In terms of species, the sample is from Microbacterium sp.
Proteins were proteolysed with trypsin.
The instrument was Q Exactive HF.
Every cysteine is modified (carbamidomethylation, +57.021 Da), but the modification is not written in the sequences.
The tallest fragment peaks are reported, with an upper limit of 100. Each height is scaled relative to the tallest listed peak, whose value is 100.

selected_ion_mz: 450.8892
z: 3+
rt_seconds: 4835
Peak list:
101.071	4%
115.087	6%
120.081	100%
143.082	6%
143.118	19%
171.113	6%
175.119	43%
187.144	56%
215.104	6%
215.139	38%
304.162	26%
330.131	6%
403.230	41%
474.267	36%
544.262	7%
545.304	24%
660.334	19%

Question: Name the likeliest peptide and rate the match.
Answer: TLVDDFDAAVER
Reliability: almost certain, 99%

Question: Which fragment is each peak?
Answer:
- y1 +R, 175.119
- y2 +E, 304.162
- y3 +V, 403.230
- y4 +A, 474.267
- y5 +A, 545.304
- y6 +D, 660.334
- b2 +TL, 215.139
- b5 +VDD, 544.262
- a2, 187.144
- int AA-28, 115.087
- int AA, 143.082
- int AV-28, 143.118
- int AV, 171.113
- int VD, 215.104
- int VDD, 330.131
- immonium F, 120.081

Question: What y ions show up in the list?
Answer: y1, y2, y3, y4, y5 and y6.

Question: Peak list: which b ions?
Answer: b2 and b5.

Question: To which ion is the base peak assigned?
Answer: Ion immonium F is the peak at m/z 120.081: the immonium ion of phenylalanine.